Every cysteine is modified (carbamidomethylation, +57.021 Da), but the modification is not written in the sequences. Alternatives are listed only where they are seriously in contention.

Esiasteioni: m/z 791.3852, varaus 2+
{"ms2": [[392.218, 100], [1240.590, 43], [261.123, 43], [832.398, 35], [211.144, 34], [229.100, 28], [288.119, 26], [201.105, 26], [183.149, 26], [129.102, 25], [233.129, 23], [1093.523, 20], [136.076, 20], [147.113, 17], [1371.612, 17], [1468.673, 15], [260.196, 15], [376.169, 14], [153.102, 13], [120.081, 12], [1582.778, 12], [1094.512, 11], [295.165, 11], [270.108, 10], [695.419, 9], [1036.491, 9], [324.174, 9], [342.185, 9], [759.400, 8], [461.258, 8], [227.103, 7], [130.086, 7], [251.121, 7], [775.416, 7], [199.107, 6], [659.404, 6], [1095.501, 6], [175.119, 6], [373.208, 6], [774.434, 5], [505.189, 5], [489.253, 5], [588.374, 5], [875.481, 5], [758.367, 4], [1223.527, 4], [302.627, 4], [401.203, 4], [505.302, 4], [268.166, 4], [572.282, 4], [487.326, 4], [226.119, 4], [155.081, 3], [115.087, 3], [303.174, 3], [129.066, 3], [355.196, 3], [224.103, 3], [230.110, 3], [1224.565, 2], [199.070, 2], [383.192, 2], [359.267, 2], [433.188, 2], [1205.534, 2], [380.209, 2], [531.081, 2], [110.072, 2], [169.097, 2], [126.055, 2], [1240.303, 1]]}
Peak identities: -
Peptide: not identified
Precursor neutral mass: 1580.756 Da

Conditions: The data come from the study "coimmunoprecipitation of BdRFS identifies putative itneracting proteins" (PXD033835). Taxon: Brachypodium distachyon. Experimental condition: material: leaf; health: healthy; extract: co-immunoprecipitation eluate, in-gel trypsin digest. Cleaved with trypsin. Mass spectrometer used: Q Exactive HF. Note that fragments of known charge are reported as if singly charged.